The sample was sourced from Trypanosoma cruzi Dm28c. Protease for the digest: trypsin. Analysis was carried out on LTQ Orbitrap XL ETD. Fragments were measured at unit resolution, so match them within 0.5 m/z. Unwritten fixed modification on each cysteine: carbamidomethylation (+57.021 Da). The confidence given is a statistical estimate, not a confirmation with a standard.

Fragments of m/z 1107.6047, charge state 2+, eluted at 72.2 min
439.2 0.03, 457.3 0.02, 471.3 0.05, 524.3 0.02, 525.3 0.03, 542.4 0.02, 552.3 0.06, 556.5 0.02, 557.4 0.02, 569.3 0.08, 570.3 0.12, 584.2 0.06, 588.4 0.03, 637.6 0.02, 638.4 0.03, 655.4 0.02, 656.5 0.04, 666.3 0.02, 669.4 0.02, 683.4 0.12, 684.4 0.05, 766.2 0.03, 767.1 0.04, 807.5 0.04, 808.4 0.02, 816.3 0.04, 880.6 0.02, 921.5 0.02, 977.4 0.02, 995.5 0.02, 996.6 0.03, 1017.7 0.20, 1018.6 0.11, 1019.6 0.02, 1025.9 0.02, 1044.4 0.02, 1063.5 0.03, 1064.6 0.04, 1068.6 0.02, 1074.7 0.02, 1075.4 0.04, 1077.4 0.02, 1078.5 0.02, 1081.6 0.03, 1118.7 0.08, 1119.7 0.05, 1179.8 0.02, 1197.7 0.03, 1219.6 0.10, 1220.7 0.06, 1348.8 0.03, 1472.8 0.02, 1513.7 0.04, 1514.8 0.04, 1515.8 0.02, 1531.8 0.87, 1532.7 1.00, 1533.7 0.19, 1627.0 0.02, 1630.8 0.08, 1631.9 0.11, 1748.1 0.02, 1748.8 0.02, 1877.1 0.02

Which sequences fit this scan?
#1 LLEDIVPSQTTPLNLLEYR 99%

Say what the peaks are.
* 471.3 = b(4)
* 556.5 = a(5)
* 584.2 = b(5)
* 655.4 = a(6)
* 683.4 = b(6)
* 684.4 = b(6)+i
* 807.5 = y(6)
* 808.4 = y(6)+i
* 977.4 = b(9)-H2O
* 995.5 = b(9)
* 1017.7 = y(8)
* 1018.6 = y(8)+i
* 1068.6 = a(10)
* 1118.7 = y(9)
* 1119.7 = y(9)+i
* 1179.8 = b(11)-H2O
* 1197.7 = b(11)
* 1219.6 = y(10)
* 1220.7 = y(10)+i
* 1513.7 = y(13)-H2O
* 1514.8 = y(13)-NH3
* 1515.8 = y(13)-NH3+i
* 1531.8 = y(13)
* 1532.7 = y(13)+i
* 1630.8 = y(14)
* 1748.1 = b(16)
* 1877.1 = b(17)

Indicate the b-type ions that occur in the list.
b4, b5, b6, b9, b11, b16 and b17.

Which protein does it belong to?
Uncharacterized protein (TCDM_01156, V5BQF8), residues 198 to 216.